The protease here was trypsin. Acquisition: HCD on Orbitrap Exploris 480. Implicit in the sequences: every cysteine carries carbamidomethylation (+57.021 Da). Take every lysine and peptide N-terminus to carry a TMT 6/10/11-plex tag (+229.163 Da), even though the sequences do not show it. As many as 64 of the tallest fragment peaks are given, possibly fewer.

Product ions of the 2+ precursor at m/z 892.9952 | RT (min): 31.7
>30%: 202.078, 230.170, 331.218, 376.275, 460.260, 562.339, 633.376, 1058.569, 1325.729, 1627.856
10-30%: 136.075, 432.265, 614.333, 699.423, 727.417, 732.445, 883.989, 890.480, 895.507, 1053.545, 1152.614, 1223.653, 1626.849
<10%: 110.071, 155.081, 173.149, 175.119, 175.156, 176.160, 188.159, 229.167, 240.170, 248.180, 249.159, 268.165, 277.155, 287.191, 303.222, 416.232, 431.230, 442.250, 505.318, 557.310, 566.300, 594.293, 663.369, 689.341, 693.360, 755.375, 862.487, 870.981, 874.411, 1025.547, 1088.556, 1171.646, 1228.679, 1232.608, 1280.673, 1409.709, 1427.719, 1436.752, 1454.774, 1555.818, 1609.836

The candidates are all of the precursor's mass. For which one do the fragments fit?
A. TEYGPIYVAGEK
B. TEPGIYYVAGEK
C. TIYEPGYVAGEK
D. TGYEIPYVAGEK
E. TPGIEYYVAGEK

Best fit: B
b and y ions matched: 17 for A, 23 for B, 14 for C, 14 for D and 16 for E.

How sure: 99%
Marked peaks: 376.28 -> y1+, 505.32 -> y2+, 562.34 -> y3+, 633.38 -> y4+, 732.45 -> y5+, 895.51 -> y6+, 1058.57 -> y7+, 1171.65 -> y8+, 1228.68 -> y9+, 1325.73 -> y10+, 663.37 -> y10++, 1454.77 -> y11+, 331.22 -> b1+, 460.26 -> b2+, 557.31 -> b3+, 614.33 -> b4+, 727.42 -> b5+, 890.48 -> b6+, 1053.55 -> b7+, 1152.61 -> b8+, 1223.65 -> b9+, 1280.67 -> b10+, 1409.71 -> b11+, 1436.75 -> y11-H2O+, 442.25 -> b2-H2O+, 303.22 -> a1+, 432.27 -> a2+, 699.42 -> a5+, 862.49 -> a6+, 1025.55 -> a7+, 883.99 -> precursor-H2O++, 155.08 -> PG internal, 249.16 -> IY-CO internal, 268.17 -> PGI internal, 277.16 -> IY internal, 431.23 -> PGIY internal, 594.29 -> PGIYY internal, 693.36 -> PGIYYV internal, 136.08 -> imm. Y, 230.17 -> cleaved tag